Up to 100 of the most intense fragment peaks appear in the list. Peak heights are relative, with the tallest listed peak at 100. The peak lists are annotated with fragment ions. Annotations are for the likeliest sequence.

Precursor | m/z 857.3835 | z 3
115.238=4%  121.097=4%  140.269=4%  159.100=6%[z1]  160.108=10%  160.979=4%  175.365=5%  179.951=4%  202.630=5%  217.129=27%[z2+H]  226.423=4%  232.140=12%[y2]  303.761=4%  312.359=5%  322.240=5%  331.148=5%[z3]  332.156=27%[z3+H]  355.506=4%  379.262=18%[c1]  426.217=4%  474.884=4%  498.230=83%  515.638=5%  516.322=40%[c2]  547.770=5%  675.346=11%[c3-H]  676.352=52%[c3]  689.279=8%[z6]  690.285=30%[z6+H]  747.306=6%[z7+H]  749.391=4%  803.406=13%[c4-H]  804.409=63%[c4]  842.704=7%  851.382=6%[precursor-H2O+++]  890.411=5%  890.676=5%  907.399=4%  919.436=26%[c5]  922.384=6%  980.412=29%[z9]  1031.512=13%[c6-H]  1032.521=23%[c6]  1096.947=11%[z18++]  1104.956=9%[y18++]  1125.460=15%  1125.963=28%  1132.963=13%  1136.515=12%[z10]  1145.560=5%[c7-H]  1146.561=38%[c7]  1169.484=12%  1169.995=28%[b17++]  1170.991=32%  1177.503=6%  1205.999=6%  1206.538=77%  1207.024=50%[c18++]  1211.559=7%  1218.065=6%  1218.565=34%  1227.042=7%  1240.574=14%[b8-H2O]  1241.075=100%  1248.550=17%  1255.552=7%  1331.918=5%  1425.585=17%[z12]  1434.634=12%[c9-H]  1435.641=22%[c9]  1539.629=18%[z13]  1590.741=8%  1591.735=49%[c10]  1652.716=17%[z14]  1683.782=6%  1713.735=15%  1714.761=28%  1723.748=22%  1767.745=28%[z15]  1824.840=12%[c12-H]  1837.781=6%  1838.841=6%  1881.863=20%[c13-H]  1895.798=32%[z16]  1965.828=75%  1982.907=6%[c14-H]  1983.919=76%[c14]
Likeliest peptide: (tmtpro)-GHC(cam)QDINEC(cam)RHPGTC(cam)PDGR [firm]
Modifications: a TMTpro tag on the N-terminus, carbamidomethylation on C3, carbamidomethylation on C9 and carbamidomethylation on C15
Bonds covered: 14 of 18
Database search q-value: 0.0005
Protein match: Latent-transforming growth factor beta-binding protein 2 (LTBP2, Q14767)

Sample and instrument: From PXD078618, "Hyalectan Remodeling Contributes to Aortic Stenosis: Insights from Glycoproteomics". Organism: Homo sapiens. Sample details: material: aortic valve leaflet; extract: guanidine HCl extract, glycopeptide enriched (HILIC-Z); multiplexed groups: control valve, noncalcified and calcified regions of diseased valve, pooled reference. Enzyme: trypsin. MS instrument: Orbitrap Ascend | fragmentation: EThcD.